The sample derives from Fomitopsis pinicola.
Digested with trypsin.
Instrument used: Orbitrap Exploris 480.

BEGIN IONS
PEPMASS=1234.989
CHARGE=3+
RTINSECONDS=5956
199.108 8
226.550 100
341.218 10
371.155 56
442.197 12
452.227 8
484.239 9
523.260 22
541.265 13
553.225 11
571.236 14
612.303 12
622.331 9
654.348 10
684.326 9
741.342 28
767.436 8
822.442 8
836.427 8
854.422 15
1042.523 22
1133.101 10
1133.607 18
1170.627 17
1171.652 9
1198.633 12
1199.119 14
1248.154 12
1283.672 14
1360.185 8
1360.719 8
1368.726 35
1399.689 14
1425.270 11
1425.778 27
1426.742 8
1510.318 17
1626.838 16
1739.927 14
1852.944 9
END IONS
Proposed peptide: (+42.01)-SAPTGDIGLIGLAVMGQNLILNINDKGYTVVAYNR, 99%
Mods: acetylation on the N-terminus
Elemental formula: C164H268N44O51S
Monoisotopic mass: 3701.9451 Da
Backbone bonds with an ion: 18 of 34
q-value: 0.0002
Measured neutral mass: 3701.945 Da
Order not fixed by the main ion series: S1-D6, G11-L12, G16-I20, N22-I23, N24-D25, G27-Y28, T29-V30, Y33-R35
Interpreted peaks:
- int(PTGD), 371.155
- y25++, 1368.726
- b8+, 741.342
- y26++ isotope, 1425.778
- y4+, 523.260
- y9+, 1042.523
- y20++ isotope, 1133.607
- y10+, 1170.627
- y28++, 1510.318
- y14+, 1626.838
- b9+, 854.422
- y23++, 1283.672
- b6+, 571.236
- y15+, 1739.927
- y12+, 1399.689
- int(PTGDIG), 541.265
- y22++, 1248.154
- y21++, 1198.633
- y26++, 1425.270
- b6-H2O+, 553.225
- y20++, 1133.101
- int(NLI), 341.218
- y5+, 622.331
- int(PTGDI), 484.239
- b7+, 684.326
- y3+, 452.227
- y7+, 822.442
- b9-H2O+, 836.427
- int(PT), 199.108